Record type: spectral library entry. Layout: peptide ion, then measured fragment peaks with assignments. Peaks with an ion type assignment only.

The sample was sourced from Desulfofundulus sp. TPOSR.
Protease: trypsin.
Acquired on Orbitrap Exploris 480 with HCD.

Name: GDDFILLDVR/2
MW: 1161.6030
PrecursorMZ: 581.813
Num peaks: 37
120.081 260 F immonium
145.061 41 a2
158.094 12 y1-NH3
173.056 147 b2
175.119 86 y1
199.182 17 IL-CO internal
227.176 21 IL internal
229.120 23 LD internal
231.063 20 DD internal
233.166 61 FI-CO internal
235.109 125 DF-CO internal
257.163 20 y2-NH3
261.161 24 FI internal
263.104 62 DF internal
270.074 24 b3-H2O
274.188 658 y2
288.084 419 b3
342.204 16 LLD internal
372.191 20 y3-NH3
376.187 46 DFI internal
378.133 22 DDF internal
389.216 135 y3
407.157 215 a4
417.142 41 b4-H2O
435.153 136 b4
485.275 10 y4-NH3
489.271 13 DFIL internal
502.304 257 y4
520.243 93 a5
530.228 24 b5-H2O
548.234 68 b5
615.385 999 y5
633.325 16 a6
661.324 15 b6
728.469 584 y6
875.537 115 y7
990.562 59 y8
Reliability: near certain

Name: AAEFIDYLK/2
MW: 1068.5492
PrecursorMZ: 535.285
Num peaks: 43
102.055 333 E immonium
115.087 999 a2
120.081 241 F immonium
129.103 124 y1-H2O
130.087 72 y1-NH3
136.076 153 Y immonium
143.082 921 b2
147.113 215 y1
173.093 137 AE-CO internal
201.087 161 AE internal
229.120 50 ID internal
233.167 53 FI-CO internal
242.187 18 y2-H2O
244.131 26 a3
249.125 91 EF-CO internal
249.161 32 YL-CO internal
251.105 26 DY-CO internal
259.109 37 EF-H2O internal
260.198 189 y2
261.161 30 FI internal
272.125 241 b3
277.121 78 EF internal
277.156 23 YL internal
279.098 82 DY internal
326.188 62 y5++
348.158 42 AEF internal
372.194 60 EFI-H2O internal
376.190 135 FID internal
390.206 18 EFI internal
391.200 23 a4
392.183 145 IDY internal
399.727 19 y6++
419.194 45 b4
423.261 274 y3
505.235 70 EFID internal
520.278 24 y4-H2O
538.289 637 y4
651.374 545 y5
780.435 15 y6-H2O
798.442 858 y6
909.473 188 y7-H2O
927.486 657 y7
998.524 191 y8
Reliability: near certain

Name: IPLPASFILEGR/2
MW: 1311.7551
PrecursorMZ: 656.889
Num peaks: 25
102.056 27 E immonium
120.082 41 F immonium
141.103 38 PA-CO internal
169.099 44 PA internal
175.120 36 y1
183.150 269 a2
211.145 423 b2
232.141 53 y2
256.130 27 PAS internal
324.232 67 b3
403.200 18 PASF internal
474.268 54 y4
486.269 37 y9-H2O++
495.276 411 y9++
551.819 57 y10++
587.352 65 y5
600.344 50 y11++
726.413 16 b7
734.425 66 y6
821.456 137 y7
892.497 96 y8
972.510 23 y9-NH3
989.545 999 y9
1102.626 188 y10
1199.694 68 y11
Reliability: near certain

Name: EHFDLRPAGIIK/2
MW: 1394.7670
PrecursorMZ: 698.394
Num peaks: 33
102.055 66 a1
110.072 91 H immonium
129.103 334 y1-H2O
130.087 179 y1-NH3
147.113 503 y1
226.120 126 PAG internal
239.114 78 a2
249.099 357 b2-H2O
260.198 248 y2
267.110 480 b2
414.182 132 b3
448.232 112 b7++
503.250 99 b9-H2O++
512.259 59 b9++
529.206 92 b4
559.791 133 b10-H2O++
568.795 284 b10++
598.395 123 y6
625.341 155 b11++
633.870 329 y11++
689.386 999 parent-H2O++
798.402 94 b6
867.580 392 y8
982.607 234 y9
1005.498 118 b9-H2O
1023.507 102 b9
1118.593 140 b10-H2O
1119.571 109 b10-NH3
1129.677 552 y10
1136.583 351 b10
1221.686 146 a11
1231.668 79 b11-H2O
1249.675 255 b11
Reliability: near certain